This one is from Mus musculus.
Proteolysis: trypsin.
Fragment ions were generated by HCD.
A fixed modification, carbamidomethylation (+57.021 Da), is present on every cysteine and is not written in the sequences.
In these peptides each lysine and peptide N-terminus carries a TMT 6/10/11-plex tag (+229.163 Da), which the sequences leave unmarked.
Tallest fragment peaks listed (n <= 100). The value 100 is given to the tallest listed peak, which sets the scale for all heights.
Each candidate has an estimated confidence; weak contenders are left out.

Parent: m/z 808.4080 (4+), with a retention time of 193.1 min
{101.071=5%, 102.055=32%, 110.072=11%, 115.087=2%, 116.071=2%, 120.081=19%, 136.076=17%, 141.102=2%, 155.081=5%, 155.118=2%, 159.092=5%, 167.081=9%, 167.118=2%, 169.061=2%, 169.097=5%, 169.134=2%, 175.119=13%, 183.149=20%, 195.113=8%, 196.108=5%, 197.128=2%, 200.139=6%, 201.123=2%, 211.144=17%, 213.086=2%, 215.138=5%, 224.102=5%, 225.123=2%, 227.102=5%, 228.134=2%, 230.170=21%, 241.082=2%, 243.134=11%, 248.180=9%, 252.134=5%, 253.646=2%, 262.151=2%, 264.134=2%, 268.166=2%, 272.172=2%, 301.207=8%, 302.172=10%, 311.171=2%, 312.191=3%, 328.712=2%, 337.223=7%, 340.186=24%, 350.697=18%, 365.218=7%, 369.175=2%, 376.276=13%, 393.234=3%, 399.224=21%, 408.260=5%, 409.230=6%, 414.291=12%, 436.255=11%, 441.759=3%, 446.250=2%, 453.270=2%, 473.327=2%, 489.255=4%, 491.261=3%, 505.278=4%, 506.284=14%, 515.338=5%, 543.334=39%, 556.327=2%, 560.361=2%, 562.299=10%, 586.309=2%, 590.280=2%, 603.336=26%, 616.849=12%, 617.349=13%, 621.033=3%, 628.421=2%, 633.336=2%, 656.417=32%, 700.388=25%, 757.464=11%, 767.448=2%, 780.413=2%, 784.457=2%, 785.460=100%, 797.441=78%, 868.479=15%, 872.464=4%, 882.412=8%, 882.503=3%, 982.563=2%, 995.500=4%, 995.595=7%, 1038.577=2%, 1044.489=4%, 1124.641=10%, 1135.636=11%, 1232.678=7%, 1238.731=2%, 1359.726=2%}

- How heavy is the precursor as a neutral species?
  Neutral mass: 3229.603 Da; formula: (m/z − 1.00728) × 4.

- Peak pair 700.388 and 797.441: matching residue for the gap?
  It works out to 97.053, which fits proline (P) (residue mass 97.053).

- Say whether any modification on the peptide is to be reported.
  Yes, specifically phosphorylation on S12 and phosphorylation on S16.

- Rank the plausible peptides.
  ALELEPLELEGS[+79.9663]LAGS[+79.9663]PPGLAPPPPPHR 99%

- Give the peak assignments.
  785.46,b5
797.44,y7
543.33,b3
656.42,b4
102.06,imm. E
603.34,y5
700.39,y6
340.19,int LEP
230.17,whole tag
399.22,y7(2+)
183.15,int PL-CO
350.70,y6(2+)
211.14,int PL
868.48,y8
506.28,y4
617.35,y12(2+) 13C
175.12,y1
616.85,y12(2+)
414.29,b2
436.26,int PPGLA
243.13,int LE
757.46,a5
1135.64,y11
110.07,imm. H
302.17,y5(2+)
1124.64,b8
301.21,b1
195.11,int PP
995.60,b7
365.22,int PPGL
1232.68,y12
409.23,y3
155.08,int PG
227.10,int EP
215.14,int LE-CO
252.13,int PPG
169.10,int AP
515.34,a3
489.26,y4-NH3
268.17,int PGL
141.10,int AP-CO
767.45,b5-H2O
780.41,y7-NH3
586.31,y5-NH3
253.65,y4(2+)
628.42,a4
453.27,int LEPL
1038.58,y10
225.12,int LE-H2O
167.12,int PP-CO

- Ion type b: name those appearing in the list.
  b1, b2, b3, b4, b5, b7 and b8.

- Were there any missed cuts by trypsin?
  Missed cleavages: none.

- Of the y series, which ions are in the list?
  y1, y3, y4, y5, y6, y7, y8, y10, y11 and y12.